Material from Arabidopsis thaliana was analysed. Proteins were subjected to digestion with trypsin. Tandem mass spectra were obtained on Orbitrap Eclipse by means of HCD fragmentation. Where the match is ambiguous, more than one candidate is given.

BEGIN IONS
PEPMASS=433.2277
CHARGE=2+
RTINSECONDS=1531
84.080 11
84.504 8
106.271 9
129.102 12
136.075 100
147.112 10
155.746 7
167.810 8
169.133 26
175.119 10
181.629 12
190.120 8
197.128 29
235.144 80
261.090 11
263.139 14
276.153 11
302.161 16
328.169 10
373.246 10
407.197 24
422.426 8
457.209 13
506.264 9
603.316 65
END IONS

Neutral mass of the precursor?
864.441 Da, calculated as (m/z − 1.00728) × 2.

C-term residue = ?
Lysine, K.

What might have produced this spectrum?
YVPVMEK [confident]

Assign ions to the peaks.
147.112 y1; 276.153 y2; 407.197 y3; 506.264 y4; 603.316 y5; 302.161 y5++; 263.139 b2; 129.102 y1-H2O; 235.144 a2; 169.133 int(VP-CO); 197.128 int(VP); 261.090 int(ME); 328.169 int(PVM); 457.209 int(PVME); 84.080 imm(K-NH3); 136.075 imm(Y)

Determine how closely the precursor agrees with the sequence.
Theory gives m/z 433.2280; the error is then -0.8 ppm.

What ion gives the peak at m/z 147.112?
That's y1 at m/z 147.112, in other words the last residue (K), charge 1+.

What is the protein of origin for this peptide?
Probable phosphoribosylformylglycinamidine synthase, chloroplastic/mitochondrial (At1g74260, Q9M8D3), residues 257 to 263 (shared; other genes: 4).

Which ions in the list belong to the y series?
y1, y2, y3, y4 and y5.